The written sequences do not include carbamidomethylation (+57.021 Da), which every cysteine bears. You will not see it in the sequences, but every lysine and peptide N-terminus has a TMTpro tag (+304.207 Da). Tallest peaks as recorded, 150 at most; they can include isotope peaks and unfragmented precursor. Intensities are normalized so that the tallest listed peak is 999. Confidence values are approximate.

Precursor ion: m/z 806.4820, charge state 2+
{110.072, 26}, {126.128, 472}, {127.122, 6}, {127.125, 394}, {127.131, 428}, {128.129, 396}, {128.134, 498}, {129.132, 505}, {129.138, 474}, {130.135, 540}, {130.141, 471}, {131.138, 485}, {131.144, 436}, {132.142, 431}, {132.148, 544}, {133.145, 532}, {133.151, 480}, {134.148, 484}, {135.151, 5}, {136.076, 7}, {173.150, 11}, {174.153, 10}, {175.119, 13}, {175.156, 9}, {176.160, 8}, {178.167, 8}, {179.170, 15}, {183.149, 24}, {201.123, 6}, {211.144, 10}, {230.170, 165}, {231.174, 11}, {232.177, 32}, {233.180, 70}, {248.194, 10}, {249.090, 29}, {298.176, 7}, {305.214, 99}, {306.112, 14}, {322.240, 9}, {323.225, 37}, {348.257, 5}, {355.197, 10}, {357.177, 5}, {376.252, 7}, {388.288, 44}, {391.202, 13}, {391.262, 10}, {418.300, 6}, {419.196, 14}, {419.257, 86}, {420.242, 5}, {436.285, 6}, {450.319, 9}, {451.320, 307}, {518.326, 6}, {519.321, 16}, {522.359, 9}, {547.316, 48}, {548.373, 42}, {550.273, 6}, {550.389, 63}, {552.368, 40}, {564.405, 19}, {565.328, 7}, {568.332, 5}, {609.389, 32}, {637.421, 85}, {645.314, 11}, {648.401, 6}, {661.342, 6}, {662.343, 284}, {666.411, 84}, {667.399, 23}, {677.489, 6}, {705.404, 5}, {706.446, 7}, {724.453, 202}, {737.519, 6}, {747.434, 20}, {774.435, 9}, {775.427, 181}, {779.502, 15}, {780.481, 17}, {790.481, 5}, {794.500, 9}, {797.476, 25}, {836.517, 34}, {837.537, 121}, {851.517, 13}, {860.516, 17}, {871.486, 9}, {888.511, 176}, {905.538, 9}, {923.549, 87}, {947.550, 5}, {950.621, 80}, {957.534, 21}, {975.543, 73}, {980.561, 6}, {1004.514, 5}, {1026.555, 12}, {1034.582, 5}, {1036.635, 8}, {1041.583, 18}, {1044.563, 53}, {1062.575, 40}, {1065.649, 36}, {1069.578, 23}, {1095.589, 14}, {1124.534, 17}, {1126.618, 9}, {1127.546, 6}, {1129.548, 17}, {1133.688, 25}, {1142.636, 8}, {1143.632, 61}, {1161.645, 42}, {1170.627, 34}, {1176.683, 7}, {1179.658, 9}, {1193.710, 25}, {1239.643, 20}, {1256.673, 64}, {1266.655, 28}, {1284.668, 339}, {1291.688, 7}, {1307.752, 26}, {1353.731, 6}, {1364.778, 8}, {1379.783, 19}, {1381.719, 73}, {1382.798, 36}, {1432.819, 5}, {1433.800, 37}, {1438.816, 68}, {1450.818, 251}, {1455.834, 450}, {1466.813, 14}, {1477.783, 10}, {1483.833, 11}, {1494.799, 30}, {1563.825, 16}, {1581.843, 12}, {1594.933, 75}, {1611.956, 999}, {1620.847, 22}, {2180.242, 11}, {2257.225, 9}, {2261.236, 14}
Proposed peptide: NQDIISSVK
How sure: near certain
Alternative assignments: none close
Calculated monoisotopic mass: 1610.9489 Da
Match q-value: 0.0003
Protein: Nebulette isoform X1 (NEBL, A0A9F2NVJ8)
Position in protein: 714-722
Measured neutral mass: 1610.949 Da
What each peak is:
451.320,y1
550.389,y2
637.421,y3
724.453,y4
837.537,y5
950.621,y6
1065.649,y7
1193.710,y8
419.257,b1
547.316,b2
662.343,b3
775.427,b4
888.511,b5
975.543,b6
1062.575,b7
1161.645,b8
706.446,y4-H2O
1176.683,y8-NH3
645.314,b3-NH3
871.486,b5-NH3
957.534,b6-H2O
1044.563,b7-H2O
1143.632,b8-H2O
391.262,a1
519.321,a2
747.434,a4
860.516,a5
947.550,a6
1034.582,a7
797.476,parent-H2O^2
1611.956,parent
357.177,internal-QDI
305.214,whole tag
126.128,tag reporter
127.122,tag reporter
127.125,tag reporter
127.131,tag reporter
128.129,tag reporter
128.134,tag reporter
129.132,tag reporter
129.138,tag reporter
130.135,tag reporter
130.141,tag reporter
131.138,tag reporter
131.144,tag reporter
132.142,tag reporter
132.148,tag reporter
133.145,tag reporter
133.151,tag reporter
134.148,tag reporter
135.151,tag reporter

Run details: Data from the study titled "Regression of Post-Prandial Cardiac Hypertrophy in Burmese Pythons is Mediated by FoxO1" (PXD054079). Taxon: Python bivittatus. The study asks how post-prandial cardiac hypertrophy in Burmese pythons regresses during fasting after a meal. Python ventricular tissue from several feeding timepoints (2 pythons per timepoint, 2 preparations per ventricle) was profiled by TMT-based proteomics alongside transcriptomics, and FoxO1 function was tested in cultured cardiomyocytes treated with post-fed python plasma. Conditions of this sample: material: heart ventricle tissue; mixed: pooled feeding timepoints (TMT multiplex). Proteolysis was carried out with trypsin. Note that the instrument was Q Exactive HF-X. Note that fragments of known charge are reported as if singly charged.